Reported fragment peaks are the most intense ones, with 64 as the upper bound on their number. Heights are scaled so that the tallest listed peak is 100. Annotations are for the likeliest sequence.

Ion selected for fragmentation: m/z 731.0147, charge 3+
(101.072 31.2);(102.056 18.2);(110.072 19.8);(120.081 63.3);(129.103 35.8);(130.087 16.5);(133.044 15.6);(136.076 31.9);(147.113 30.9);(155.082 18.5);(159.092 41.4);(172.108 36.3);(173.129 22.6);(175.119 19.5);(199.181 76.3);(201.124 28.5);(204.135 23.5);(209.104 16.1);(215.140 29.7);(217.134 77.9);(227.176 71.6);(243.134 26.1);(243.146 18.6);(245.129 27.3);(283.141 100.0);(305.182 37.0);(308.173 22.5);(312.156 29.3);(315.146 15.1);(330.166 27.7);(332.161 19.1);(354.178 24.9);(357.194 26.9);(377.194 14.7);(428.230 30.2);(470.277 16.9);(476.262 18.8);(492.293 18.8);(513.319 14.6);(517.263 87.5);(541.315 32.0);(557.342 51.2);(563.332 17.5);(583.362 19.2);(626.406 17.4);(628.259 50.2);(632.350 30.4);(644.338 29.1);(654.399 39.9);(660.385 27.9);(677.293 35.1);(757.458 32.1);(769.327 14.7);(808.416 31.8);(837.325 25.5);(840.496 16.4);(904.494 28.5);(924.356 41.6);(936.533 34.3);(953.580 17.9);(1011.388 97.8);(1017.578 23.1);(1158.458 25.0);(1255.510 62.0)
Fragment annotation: 147.113 (y1+); 204.135 (y2+); 305.182 (y3+); 517.263 (y5+); 677.293 (y6+); 837.325 (y7+); 924.356 (y8+); 1011.388 (y9+); 1158.458 (y10+); 1255.510 (y11+); 628.259 (y11++); 769.327 (y14++); 227.176 (b2+); 583.362 (b5+); 654.399 (b6+); 936.533 (b9+); 129.103 (y1-H2O+); 130.087 (y1-NH3+); 199.181 (a2+); 626.406 (a6+); 155.082 (int(PG)); 217.134 (int(PF-CO)); 245.129 (int(PF)); 283.141 (int(PGQ)); 315.146 (int(GWA)); 332.161 (int(PFS)); 354.178 (int(APGQ)); 357.194 (int(LGW)); 428.230 (int(LGWA)); 470.277 (int(LLGW)); 101.072 (imm(Q)); 120.081 (imm(F)); 133.044 (imm(C(cam))); 159.092 (imm(W))
Candidate sequences:
- LLLGWAPGQPFSSC[Carbamidomethyl]C[Carbamidomethyl]PDTGK (confidence 99%)
Elemental formula: C97H147N25O29S2
Error: -0.7 ppm
Bond coverage: 13 of 19
Protein match: 2-(3-amino-3-carboxypropyl)histidine synthase subunit 2 (DPH2, Q9BQC3)
Location: 237-256
Organism: Homo sapiens
Measured neutral mass: 2190.022 Da

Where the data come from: The analysed material came from Homo sapiens. The peptides come from proteins digested with trypsin. Fragmentation technique: HCD.